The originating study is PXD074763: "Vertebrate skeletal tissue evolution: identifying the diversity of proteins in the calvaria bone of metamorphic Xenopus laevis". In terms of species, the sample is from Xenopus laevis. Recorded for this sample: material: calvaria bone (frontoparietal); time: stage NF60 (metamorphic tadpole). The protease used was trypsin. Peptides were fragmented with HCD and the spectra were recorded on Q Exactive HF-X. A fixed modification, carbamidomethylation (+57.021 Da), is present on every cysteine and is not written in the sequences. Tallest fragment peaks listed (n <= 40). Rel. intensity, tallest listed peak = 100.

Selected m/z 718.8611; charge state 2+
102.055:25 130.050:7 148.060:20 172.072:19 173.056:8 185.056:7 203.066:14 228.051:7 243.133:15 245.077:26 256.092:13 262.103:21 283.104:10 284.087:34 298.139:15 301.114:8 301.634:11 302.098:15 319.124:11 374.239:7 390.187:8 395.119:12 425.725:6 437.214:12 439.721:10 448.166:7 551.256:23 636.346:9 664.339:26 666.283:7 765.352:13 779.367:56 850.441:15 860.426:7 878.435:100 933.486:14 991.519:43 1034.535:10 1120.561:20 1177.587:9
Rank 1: DSLSTSEETLNLK, 0.90
Modifications: none; Monoisotopic mass: 1435.7042 Da; Matched intensity: 13%; Bonds covered: 4 of 12; Species: Xenopus laevis; Observed mass: 1435.708 Da; Residues whose order the peaks leave open: D1-S2, L3-S4, S6-L10, N11-K13
Identified fragments:
102.055	immonium E
185.056	b2-H2O+
203.066	b2+
298.139	b3-H2O+
374.239	y3+
933.486	y8+
1034.535	y9+